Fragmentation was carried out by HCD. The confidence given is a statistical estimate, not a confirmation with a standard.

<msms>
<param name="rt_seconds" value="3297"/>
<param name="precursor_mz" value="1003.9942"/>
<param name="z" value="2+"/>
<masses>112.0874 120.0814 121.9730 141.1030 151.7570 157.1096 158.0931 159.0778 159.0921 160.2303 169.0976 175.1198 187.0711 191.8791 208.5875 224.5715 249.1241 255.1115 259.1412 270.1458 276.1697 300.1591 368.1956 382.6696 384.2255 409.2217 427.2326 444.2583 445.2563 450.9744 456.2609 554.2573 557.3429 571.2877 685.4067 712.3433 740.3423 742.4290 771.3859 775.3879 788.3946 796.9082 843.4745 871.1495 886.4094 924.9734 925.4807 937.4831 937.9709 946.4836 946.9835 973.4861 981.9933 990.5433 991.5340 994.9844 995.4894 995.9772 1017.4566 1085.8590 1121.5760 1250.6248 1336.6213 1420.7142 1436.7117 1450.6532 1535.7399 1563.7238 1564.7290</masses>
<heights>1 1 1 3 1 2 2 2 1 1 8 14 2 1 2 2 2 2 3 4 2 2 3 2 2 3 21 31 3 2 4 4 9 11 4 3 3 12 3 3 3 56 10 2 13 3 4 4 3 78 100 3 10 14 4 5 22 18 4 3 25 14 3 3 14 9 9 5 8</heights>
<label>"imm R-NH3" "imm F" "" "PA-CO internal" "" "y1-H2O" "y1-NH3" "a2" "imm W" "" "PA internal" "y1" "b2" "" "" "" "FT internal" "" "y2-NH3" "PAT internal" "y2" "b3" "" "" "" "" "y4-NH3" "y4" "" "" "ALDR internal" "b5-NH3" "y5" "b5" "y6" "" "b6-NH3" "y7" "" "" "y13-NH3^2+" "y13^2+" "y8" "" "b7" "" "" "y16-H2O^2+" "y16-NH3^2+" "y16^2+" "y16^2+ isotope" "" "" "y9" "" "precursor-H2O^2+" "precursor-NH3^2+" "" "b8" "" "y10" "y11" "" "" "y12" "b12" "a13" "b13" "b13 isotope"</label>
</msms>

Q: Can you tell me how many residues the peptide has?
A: 17 residues in total.

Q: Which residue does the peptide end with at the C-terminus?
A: The residue is arginine (R).

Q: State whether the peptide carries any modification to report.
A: No, none.

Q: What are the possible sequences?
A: DALDRWEMFTGQLPATR, probability 99%

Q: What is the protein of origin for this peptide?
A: Archaemetzincin-1 (AMZ1, Q400G9), residues 435 to 451.

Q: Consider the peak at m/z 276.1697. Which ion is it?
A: The peak at m/z 276.1697 comes from y2, that is, the last 2 residues (TR), charge 1+.

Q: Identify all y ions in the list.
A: y1, y2, y4, y5, y6, y7, y8, y9, y10, y11, y12, y13 and y16.